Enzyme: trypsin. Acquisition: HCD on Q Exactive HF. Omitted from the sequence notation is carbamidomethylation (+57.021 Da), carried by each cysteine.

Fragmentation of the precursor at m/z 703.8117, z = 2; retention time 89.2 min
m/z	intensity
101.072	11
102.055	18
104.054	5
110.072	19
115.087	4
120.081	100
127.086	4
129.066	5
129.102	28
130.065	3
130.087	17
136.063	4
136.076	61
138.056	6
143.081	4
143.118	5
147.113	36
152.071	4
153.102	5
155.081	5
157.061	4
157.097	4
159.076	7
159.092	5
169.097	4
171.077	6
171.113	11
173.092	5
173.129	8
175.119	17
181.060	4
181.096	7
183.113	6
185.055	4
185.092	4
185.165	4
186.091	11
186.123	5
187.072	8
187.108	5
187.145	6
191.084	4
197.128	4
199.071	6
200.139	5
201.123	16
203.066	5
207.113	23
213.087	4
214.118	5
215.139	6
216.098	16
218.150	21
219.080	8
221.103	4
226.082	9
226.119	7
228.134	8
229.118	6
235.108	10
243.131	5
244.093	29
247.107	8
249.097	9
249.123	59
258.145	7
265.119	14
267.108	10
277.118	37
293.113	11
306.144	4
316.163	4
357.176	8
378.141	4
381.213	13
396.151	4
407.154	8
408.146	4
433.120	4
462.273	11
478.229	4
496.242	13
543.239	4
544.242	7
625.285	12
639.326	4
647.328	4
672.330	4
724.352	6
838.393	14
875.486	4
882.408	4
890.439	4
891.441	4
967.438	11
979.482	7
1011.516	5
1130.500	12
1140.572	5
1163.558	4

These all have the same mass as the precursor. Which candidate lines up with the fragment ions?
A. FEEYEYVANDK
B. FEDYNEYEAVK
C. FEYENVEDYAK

C

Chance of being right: 99%
Peak assignments:
- y1, 147.113
- y2, 218.150
- y3, 381.213
- y4, 496.242
- y5, 625.285
- y6, 724.352
- y7, 838.393
- y8, 967.438
- y9, 1130.500
- b2, 277.118
- y1-H2O, 129.102
- y1-NH3, 130.087
- y2-H2O, 200.139
- y2-NH3, 201.123
- y4-H2O, 478.229
- a2, 249.123
- int. NV-CO, 186.123
- int. YA-CO, 207.113
- int. NV, 214.118
- int. EN-CO, 216.098
- int. EN-H2O, 226.082
- int. VE, 229.118
- int. YA, 235.108
- int. EN, 244.093
- int. EY-CO, 265.119
- int. EY, 293.113
- int. YEN, 407.154
- imm E, 102.055
- imm F, 120.081
- imm Y, 136.076